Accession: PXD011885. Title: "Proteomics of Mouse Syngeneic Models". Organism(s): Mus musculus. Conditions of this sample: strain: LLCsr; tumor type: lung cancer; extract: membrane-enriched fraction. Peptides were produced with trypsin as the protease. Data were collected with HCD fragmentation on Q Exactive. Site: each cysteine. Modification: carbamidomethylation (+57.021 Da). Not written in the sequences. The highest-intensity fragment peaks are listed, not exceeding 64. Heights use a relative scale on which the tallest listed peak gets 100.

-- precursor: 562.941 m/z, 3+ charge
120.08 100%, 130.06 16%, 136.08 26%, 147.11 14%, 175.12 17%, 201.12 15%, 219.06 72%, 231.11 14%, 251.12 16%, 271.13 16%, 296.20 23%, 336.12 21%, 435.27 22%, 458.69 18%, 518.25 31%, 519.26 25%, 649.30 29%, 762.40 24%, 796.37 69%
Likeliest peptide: LSIYGDLEFMNEQK [high]
Monoisotopic mass: 1685.7971 Da
Cleavages seen: 6 of 13
Observed mass: 1685.801 Da
Residues the ladder does not order: L1-S2, I3-L7, N11-Q13
Peak assignments: immonium F 120.08, immonium Y 136.08, y1 147.11, b2 201.12, y4-NH3++ 251.12, b3-H2O 296.20, internal YGD 336.12, y4 518.25, y5 649.30, b7 762.40, y6 796.37